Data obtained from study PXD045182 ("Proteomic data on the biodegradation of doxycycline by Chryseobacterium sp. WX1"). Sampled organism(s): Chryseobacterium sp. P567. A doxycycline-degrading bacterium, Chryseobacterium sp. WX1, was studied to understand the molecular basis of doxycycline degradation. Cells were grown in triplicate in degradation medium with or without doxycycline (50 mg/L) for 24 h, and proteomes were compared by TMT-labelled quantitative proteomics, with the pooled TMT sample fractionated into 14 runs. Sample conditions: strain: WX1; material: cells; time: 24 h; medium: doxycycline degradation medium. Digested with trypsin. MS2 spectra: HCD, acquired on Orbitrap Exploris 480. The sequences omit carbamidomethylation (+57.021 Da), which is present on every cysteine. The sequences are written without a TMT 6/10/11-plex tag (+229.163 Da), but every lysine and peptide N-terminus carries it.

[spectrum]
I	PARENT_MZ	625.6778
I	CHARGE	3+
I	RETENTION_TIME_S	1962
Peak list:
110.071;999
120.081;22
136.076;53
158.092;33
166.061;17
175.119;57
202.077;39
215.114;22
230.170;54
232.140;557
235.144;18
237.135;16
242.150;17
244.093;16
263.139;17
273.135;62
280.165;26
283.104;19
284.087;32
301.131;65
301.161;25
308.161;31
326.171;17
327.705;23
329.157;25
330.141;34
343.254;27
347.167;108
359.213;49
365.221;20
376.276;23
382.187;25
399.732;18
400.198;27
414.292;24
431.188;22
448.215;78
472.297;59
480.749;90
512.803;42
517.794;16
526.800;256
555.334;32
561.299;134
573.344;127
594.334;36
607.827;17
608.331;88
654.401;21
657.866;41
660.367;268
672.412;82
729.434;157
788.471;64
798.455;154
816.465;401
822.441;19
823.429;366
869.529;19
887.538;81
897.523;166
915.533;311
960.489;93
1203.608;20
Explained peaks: 175.119 -> y_1 +R, 232.140 -> y_2 +G, 347.167 -> y_3 +N[+0.9840], 448.215 -> y_4 +T, 561.299 -> y_5 +L, 660.367 -> y_6 +V, 823.429 -> y_7 +Y, 960.489 -> y_8 +H, 480.749 -> y_8^2+, 1203.608 -> y_11 +GSV, 359.213 -> b_1 +E, 472.297 -> b_2 +L, 573.344 -> b_3 +T, 672.412 -> b_4 +V, 729.434 -> b_5 +G, 816.465 -> b_6 +S, 915.533 -> b_7 +V, 526.800 -> b_8^2+ +H, 608.331 -> b_9^2+ +Y, 657.866 -> b_10^2+ +V, 822.441 -> b_13^2+ +LTN[+0.9840], 158.092 -> y_1-NH3, 215.114 -> y_2-NH3, 329.157 -> y_3-H2O, 330.141 -> y_3-NH3, 431.188 -> y_4-NH3, 555.334 -> b_3-H2O, 654.401 -> b_4-H2O, 798.455 -> b_6-H2O, 897.523 -> b_7-H2O, 517.794 -> b_8-H2O^2+, 788.471 -> a_6, 887.538 -> a_7, 235.144 -> YV-CO internal, 237.135 -> VH internal, 263.139 -> YV internal, 273.135 -> HY-CO internal, 301.131 -> HY internal, 400.198 -> VHY internal, 110.071 -> immonium H, 136.076 -> immonium Y, 230.170 -> tag ion
Suggested sequence: ELTVGSVHYVLTN[+0.9840]GR (65%); alternatively EITVGSVHYVLTN[+0.9840]GR (30%)
Mass alone cannot separate the I and L versions.